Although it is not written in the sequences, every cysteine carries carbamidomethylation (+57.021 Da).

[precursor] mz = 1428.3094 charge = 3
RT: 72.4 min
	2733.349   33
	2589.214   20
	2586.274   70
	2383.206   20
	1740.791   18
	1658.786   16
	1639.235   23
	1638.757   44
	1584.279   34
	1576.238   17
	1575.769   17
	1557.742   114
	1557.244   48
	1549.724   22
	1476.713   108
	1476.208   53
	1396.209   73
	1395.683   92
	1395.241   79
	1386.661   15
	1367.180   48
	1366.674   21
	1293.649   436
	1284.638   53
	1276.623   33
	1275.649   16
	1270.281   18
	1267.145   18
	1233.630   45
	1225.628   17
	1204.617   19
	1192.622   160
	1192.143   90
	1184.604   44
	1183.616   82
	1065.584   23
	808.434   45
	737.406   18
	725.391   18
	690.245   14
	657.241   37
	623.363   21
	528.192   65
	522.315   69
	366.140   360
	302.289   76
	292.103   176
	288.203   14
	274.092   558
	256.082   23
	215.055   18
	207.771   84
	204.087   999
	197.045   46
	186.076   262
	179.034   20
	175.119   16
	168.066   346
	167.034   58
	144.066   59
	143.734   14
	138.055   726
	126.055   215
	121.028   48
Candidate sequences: no reliable match

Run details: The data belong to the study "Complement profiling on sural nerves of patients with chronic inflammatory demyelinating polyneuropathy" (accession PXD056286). Taxon: Homo sapiens. Sample conditions: material: sural nerve. The protease used was trypsin. How were the spectra acquired? On Q Exactive HF, using HCD.